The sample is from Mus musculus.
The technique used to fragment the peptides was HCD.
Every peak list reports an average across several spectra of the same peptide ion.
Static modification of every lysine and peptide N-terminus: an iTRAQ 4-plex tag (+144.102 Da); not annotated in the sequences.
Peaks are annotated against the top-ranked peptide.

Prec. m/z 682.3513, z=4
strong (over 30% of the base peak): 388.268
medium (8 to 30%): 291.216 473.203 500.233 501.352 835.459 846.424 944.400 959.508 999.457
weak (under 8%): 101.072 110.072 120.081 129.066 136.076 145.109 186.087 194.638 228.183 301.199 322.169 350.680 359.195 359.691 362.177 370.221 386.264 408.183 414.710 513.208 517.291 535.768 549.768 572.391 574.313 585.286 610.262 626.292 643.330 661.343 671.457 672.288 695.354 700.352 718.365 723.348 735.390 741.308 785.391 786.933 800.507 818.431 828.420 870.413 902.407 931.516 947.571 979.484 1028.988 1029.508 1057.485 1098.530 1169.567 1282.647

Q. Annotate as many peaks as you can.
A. y1 +K 291.216; y2 +P 388.268; y2++ 194.638; y3 +L 501.352; y4 +A 572.391; y5 +V 671.457; y6 +E 800.507; y7 +F 947.571; y12++ 786.933; y13++ +P 835.459; b2 +GV 301.199; b5 +S(ph)FG 672.288; b8 +SGQ 944.400; b9 +L 1057.485; b3-H3PO4 370.221; b4-H3PO4 517.291; b5-H3PO4 574.313; b6-H3PO4 661.343; b6-H2O 741.308; b7-H3PO4 718.365; b8-H3PO4 846.424; b9-H3PO4 959.508; b17-H3PO4++ 979.484; int. GQ 186.087; int. PPYD 473.203; int. PYDH 513.208; int. PPYDH 610.262; int. PYDHL 626.292; int. PPYDHL 723.348; imm Q 101.072; imm H 110.072; imm F 120.081; imm Y 136.076; whole tag 145.109

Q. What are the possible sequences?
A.
#1 GVS(ph)FGSGQLPPYDHLFEVALPK [high]